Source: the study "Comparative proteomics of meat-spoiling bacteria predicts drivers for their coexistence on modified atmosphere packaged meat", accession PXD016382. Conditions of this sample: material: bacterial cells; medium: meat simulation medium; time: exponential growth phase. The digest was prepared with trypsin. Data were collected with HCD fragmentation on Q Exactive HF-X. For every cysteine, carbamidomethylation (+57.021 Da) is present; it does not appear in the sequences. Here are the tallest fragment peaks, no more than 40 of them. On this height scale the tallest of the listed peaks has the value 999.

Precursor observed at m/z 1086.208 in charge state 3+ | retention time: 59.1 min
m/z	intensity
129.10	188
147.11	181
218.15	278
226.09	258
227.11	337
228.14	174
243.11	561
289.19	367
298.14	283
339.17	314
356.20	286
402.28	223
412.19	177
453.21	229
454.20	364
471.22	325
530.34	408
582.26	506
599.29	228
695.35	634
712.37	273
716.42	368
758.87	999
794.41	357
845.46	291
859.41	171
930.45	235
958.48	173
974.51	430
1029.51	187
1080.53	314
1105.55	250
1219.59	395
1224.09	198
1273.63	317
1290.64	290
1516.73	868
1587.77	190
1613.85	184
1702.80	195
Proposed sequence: QNLDQIVCDKLNIDAPEANMEEWGALAAK
Reliability: 99%
PTMs: only the fixed ones | Theoretical neutral mass: 3255.5540 Da | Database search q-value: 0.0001 | Protein's organism: Brochothrix thermosphacta
Ion assignments: 129.10 [y1-H2O], 147.11 [y1], 218.15 [y2], 226.09 [b2-NH3], 227.11 [int. PE], 228.14 [int. NL], 243.11 [b2], 289.19 [y3], 298.14 [int. APE], 339.17 [b3-NH3], 356.20 [b3], 402.28 [y4], 412.19 [int. PEAN], 453.21 [b4-H2O], 454.20 [b4-NH3], 471.22 [b4], 530.34 [y6], 582.26 [b5-NH3], 599.29 [b5], 695.35 [b6-NH3], 712.37 [b6], 716.42 [y7], 758.87 [y14 2+], 794.41 [b7-NH3], 845.46 [y8], 974.51 [y9], 1080.53 [precursor-NH3 3+], 1105.55 [y10], 1219.59 [y11], 1290.64 [y12], 1516.73 [y14], 1587.77 [y15], 1702.80 [y16]